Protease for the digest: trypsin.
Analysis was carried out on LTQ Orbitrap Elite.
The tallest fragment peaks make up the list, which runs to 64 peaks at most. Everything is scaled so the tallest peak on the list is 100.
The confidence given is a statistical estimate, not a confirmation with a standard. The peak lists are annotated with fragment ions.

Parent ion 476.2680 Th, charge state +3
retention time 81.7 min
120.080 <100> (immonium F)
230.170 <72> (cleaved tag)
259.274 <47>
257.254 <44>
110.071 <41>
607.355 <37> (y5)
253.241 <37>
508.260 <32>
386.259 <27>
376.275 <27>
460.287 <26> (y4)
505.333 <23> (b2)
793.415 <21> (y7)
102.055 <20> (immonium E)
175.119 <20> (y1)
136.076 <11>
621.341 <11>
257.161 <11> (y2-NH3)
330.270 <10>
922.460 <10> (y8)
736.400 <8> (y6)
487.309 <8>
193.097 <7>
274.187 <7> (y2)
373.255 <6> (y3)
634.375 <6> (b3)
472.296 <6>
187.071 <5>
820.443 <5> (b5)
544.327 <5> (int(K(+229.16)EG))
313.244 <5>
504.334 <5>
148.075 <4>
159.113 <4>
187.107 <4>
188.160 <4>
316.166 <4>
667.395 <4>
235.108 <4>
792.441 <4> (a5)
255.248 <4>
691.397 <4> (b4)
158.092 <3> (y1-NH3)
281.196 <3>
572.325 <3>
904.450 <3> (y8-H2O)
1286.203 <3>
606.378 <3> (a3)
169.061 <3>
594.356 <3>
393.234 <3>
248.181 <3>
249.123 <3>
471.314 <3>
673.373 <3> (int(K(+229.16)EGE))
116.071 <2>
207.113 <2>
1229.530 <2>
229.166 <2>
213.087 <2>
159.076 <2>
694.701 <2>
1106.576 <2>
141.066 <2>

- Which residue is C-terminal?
  Residue: arginine (R).

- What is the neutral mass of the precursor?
  That works out to 1425.782 Da: (m/z − 1.00728) × 3.

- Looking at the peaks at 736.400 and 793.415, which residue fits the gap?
  The peaks are 57.015 apart, matching glycine (G) with residue mass 57.021.

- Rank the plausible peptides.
  FK(+229.16)EGEFSVVR, probability 0.99

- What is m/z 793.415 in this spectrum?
  It is y7 at m/z 793.415: the last 7 residues (GEFSVVR), charge 1+.

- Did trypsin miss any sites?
  The enzyme failed to cut after K2, giving a count of 1.